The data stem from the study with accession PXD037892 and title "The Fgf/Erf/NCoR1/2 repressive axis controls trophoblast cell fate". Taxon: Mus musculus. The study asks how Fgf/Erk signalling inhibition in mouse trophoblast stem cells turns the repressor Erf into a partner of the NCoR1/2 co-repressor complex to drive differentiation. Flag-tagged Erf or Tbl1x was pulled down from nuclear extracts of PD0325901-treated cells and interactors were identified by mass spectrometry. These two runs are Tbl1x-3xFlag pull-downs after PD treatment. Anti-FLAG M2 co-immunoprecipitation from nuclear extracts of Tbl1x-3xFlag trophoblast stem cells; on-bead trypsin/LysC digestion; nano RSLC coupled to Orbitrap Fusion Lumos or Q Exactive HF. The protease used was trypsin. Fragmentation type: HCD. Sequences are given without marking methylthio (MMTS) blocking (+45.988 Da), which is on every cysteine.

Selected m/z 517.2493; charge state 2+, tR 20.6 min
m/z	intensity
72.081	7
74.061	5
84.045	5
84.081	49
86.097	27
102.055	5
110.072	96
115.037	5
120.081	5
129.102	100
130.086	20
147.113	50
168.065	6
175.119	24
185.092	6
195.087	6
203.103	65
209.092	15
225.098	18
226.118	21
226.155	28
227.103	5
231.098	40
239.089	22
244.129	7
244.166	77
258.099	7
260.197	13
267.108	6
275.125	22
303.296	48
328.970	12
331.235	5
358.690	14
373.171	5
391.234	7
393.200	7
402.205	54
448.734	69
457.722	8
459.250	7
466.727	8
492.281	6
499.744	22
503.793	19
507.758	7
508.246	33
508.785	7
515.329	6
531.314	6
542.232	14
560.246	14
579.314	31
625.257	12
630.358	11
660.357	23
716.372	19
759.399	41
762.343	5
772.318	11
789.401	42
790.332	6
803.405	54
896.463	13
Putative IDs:
  TESHSTFPK: 0.99
Chemical formula: C45H68N12O16
Monoisotopic mass: 1032.4876 Da
Error: -3.5 ppm
Intensity explained: 59%
Backbone bonds with an ion: 8 of 8
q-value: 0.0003
Neutral mass: 1032.484 Da
Residues whose order the peaks leave open: none
Fragment ions: 147.113 (y1), 244.166 (y2), 391.234 (y3), 492.281 (y4), 579.314 (y5), 716.372 (y6), 358.690 (y6 2+), 803.405 (y7), 402.205 (y7 2+), 466.727 (y8 2+), 231.098 (b2), 790.332 (b7), 129.102 (y1-H2O), 130.086 (y1-NH3), 226.155 (y2-H2O), 393.200 (y7-H2O 2+), 457.722 (y8-H2O 2+), 625.257 (b6-H2O), 74.061 (a1), 203.103 (a2), 762.343 (a7), 508.246 (p-H2O 2+), 225.098 (internal SH), 84.045 (imm(E-H2O)), 84.081 (imm(K-NH3)), 102.055 (imm(E)), 110.072 (imm(H)), 120.081 (imm(F))